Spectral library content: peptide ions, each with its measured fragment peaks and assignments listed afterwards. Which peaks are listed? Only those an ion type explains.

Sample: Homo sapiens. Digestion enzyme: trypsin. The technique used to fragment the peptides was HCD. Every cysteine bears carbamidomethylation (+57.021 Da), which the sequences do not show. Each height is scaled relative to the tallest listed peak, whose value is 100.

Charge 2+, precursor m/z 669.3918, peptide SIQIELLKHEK
101.071	50	Imm-Q
102.055	9	Imm-E
110.071	19	Imm-H
129.102	35	y(1)-18
130.086	11	y(1)-17
147.112	19	y(1)
173.128	100	a(2)
201.123	40	b(2)
214.155	13	int. IQ-28
242.149	13	int. IQ
243.132	5	int. IE
258.144	16	y(2)-18
267.108	9	int. HE
276.153	9	y(2)
329.181	47	b(3)
356.217	5	int. IEL
395.202	5	y(3)-18
413.213	37	y(3)
442.267	6	b(4)
541.312	16	y(4)
560.328	26	y(9)-18^2
560.823	36	y(9)-17^2
569.335	17	y(9)^2
571.308	5	b(5)
654.393	14	y(5)
767.476	18	y(6)
878.512	9	y(7)-18
896.518	35	y(7)
1009.601	37	y(8)
1044.622	7	b(9)-18
1120.637	12	y(9)-17
1137.663	15	y(9)
Estimated confidence: 0.99

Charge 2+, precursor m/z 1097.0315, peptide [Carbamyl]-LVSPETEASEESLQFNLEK
157.097	42	b(1)
187.108	7	int. VS
199.108	7	int. PE-28
227.102	25	int. PE
256.165	64	b(2)
258.145	9	y(2)-18
276.157	8	y(2)
310.140	21	int. PET-18
314.134	21	int. SPE
325.186	7	b(3)-18
328.151	26	int. PET
343.198	11	b(3)
389.239	12	y(3)
457.192	12	int. PETE
503.281	43	y(4)
528.229	33	int. PETEA
615.264	31	int. PETEAS
650.351	59	y(5)
778.406	45	y(6)
781.374	8	b(7)-18
891.488	25	y(7)
916.935	21	y(16)-18^2
925.933	39	y(16)^2
978.513	53	y(8)
1107.567	48	y(9)
1236.611	47	y(10)
1306.631	7	y(11)-17
1323.641	100	y(11)
1394.679	92	y(12)
1505.698	8	y(13)-18
1523.728	30	y(13)
1624.788	44	y(14)
1850.870	70	y(16)
Estimated confidence: 0.99